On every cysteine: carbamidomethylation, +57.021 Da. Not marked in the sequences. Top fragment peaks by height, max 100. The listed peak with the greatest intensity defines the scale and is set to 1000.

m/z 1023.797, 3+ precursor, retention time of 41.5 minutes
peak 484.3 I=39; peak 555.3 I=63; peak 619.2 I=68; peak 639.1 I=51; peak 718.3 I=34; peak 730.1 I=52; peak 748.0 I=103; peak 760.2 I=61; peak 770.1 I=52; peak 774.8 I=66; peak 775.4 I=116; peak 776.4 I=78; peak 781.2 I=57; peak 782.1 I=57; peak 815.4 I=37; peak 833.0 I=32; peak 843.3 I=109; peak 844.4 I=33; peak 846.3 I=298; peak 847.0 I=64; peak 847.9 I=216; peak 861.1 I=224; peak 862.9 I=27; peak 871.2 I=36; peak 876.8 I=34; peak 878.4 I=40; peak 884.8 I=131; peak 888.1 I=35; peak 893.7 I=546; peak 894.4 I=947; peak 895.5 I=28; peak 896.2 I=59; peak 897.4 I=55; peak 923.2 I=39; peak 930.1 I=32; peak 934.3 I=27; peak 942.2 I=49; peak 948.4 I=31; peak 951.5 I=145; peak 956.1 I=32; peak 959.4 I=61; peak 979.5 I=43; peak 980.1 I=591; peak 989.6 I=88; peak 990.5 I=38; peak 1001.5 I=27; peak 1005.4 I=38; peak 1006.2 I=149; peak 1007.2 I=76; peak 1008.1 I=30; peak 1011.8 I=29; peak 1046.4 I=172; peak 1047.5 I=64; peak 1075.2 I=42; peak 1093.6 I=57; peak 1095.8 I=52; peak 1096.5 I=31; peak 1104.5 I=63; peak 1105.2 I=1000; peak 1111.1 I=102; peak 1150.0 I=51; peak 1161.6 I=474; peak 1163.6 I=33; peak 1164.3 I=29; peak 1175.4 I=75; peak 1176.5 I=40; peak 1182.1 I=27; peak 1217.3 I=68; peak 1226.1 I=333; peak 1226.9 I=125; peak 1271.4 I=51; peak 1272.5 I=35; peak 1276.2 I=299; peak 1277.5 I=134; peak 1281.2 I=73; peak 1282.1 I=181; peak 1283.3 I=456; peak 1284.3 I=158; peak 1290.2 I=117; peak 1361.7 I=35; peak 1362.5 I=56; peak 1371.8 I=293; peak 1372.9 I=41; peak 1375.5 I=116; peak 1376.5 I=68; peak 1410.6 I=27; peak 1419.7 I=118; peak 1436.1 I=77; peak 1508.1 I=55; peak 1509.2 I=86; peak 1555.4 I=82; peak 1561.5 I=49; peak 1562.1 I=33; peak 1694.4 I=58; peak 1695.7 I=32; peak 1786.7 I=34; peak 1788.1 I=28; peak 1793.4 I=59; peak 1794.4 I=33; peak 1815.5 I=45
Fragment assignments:
| m/z | ion |
|---|---|
| 484.3 | y4 |
| 555.3 | y5 |
| 718.3 | y6 |
| 775.4 | y7 |
| 846.3 | y8 |
| 959.4 | y9 |
| 1046.4 | y10 |
| 1175.4 | y11 |
| 1276.2 | y12 |
| 1375.5 | y13 |
| 1561.5 | y14 |
| 1786.7 | y16 |
| 894.4 | y16^2 |
| 951.5 | y17^2 |
| 980.1 | y18^2 |
| 1105.2 | y20^2 |
| 1161.6 | y21^2 |
| 1226.1 | y22^2 |
| 1290.2 | y23^2 |
| 1371.8 | y24^2 |
| 1436.1 | y25^2 |
| 619.2 | b5 |
| 748.0 | b6 |
| 861.1 | b7 |
| 1283.3 | b11 |
| 847.9 | b14^2 |
| 897.4 | b15^2 |
| 1419.7 | b25^2 |
| 884.8 | y16-H2O^2 |
| 843.3 | b7-H2O |
| 1006.2 | b8-H2O |
| 844.4 | b7-H2O iso1 |
| 1007.2 | b8-H2O iso1 |
| 1047.5 | y10 iso1 |
| 1284.3 | b11 iso1 |
| 1376.5 | y13 iso1 |
Ranking: {"TPEYQELYSGDPQWVTESIAGM(diox)AHDGR": "probable, 90%"}
Modifications: dioxidation on M22 | Formula: C132H193N35O48S | Theoretical neutral mass: 3068.3458 Da | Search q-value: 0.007 | Organism: Trichococcus patagoniensis | Measured neutral mass: 3068.369 Da | Residues the ladder does not order: T1-P2, Y8-S9, P12-Q13, H24-D25, G26-R27

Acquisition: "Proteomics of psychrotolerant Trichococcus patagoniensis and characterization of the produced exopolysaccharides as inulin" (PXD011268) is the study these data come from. Sampled organism(s): Trichococcus patagoniensis. The sample: strain: DSM 18806T; material: cells; treatment: growth at 0 °C; extract: French press lysate, in-gel tryptic digest; fraction: gel slice b. Protease: trypsin. MS/MS on LTQ Orbitrap, fragmentation by CID. MS2 resolution: low (0.5 m/z tolerance).